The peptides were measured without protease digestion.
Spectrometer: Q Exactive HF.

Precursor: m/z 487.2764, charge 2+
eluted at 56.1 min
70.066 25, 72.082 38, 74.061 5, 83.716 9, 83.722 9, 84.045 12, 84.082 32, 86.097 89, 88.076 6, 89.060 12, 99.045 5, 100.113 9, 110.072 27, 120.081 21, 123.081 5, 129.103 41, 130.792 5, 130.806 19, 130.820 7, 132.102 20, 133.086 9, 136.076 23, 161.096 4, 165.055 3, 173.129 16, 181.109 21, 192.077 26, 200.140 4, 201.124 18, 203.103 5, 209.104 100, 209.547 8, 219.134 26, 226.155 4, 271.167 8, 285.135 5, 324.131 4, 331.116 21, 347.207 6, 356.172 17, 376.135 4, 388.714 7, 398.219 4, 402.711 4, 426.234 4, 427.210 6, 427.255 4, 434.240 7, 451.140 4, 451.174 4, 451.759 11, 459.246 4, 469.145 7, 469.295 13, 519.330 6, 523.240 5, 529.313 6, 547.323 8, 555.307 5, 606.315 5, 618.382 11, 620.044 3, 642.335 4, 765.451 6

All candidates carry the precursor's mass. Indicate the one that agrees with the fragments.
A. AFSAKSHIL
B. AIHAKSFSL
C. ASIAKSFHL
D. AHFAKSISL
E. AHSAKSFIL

D (AHFAKSISL). b and y ions matched: 2 for A, 3 for B, 2 for C, 10 for D and 4 for E.

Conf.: 99%
Ion assignments:
- y1, 132.10
- y2, 219.13
- y6, 618.38
- y7, 765.45
- y8++, 451.76
- b2, 209.10
- b3, 356.17
- b4, 427.21
- b5, 555.31
- b6, 642.34
- y2-H2O, 201.12
- a2, 181.11
- internal AK, 200.14
- internal HF, 285.14
- internal FAK, 347.21
- internal FAKS, 434.24
- imm. K-NH3, 84.08
- imm. L/I, 86.10
- imm. H, 110.07
- imm. F, 120.08